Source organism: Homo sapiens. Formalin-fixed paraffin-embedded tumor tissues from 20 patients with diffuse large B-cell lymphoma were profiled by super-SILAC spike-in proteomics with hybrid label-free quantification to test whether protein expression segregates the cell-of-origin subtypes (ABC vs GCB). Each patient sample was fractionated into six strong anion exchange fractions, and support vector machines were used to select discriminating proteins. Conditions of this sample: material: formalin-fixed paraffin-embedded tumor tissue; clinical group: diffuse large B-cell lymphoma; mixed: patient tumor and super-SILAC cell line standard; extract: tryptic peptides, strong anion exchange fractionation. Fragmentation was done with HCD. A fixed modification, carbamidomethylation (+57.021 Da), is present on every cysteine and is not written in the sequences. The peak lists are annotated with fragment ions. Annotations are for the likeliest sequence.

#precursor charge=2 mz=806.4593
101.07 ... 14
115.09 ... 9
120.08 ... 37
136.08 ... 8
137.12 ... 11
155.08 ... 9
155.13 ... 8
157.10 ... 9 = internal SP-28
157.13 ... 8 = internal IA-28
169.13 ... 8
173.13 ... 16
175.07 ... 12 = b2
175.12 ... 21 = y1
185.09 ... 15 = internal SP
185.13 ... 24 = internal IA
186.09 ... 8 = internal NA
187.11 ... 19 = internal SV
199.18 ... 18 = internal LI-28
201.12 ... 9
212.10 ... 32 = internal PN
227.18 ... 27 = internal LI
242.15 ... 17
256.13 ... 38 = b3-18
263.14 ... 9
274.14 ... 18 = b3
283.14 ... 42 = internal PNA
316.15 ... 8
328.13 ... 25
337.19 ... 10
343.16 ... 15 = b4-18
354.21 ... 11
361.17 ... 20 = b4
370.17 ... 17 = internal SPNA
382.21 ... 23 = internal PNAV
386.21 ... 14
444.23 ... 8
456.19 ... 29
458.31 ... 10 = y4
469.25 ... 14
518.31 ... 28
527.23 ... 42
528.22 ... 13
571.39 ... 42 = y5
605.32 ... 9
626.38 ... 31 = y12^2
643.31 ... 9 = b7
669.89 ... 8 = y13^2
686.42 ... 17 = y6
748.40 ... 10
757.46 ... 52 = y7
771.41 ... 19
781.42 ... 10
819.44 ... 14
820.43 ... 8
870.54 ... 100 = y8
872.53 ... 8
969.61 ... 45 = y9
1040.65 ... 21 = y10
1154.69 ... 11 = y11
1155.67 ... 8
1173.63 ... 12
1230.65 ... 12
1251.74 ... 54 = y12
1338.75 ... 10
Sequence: SSVSPNAVIADLGLIR (very strong, 99%)
PTMs: none
Monoisotopic mass: 1610.8992 Da
Precursor error: +3.0 ppm
Matched intensity: 62%
Backbone bonds with an ion: 12 of 15
Protein match: Intermembrane lipid transfer protein VPS13C (VPS13C, Q709C8)
Protein's organism: Homo sapiens